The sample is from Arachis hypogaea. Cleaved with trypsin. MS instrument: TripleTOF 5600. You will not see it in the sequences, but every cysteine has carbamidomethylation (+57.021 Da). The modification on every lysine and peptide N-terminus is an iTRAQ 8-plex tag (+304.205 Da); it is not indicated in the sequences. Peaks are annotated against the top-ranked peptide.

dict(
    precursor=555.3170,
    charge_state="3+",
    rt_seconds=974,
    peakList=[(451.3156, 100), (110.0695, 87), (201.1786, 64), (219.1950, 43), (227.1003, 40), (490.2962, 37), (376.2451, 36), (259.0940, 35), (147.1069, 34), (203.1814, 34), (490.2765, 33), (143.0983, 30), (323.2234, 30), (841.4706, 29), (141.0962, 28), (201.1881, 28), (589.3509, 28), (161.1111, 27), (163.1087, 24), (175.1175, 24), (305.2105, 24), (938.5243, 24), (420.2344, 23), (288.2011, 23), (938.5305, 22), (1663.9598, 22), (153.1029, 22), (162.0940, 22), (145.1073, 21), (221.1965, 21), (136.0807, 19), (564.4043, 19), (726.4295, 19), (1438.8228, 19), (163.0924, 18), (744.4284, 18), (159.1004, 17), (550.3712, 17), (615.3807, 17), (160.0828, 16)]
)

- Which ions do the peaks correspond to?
  immonium H (110.0695), y1 (175.1175), whole tag (305.2105), b1 (376.2451), b2 (490.2962), b3 (589.3509), y5 (615.3807), b4 (726.4295), y6 (744.4284), y7 (841.4706), y8 (938.5305)

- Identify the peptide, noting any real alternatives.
  ANVHPPEIIVDR
Assignment confidence: 99%
Other candidates: none

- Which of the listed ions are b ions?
  b1, b2, b3 and b4.

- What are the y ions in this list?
  y1, y5, y6, y7 and y8.

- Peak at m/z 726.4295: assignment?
  The peak at m/z 726.4295 is the ion b4, which here means the first 4 residues (ANVH), charge 1+.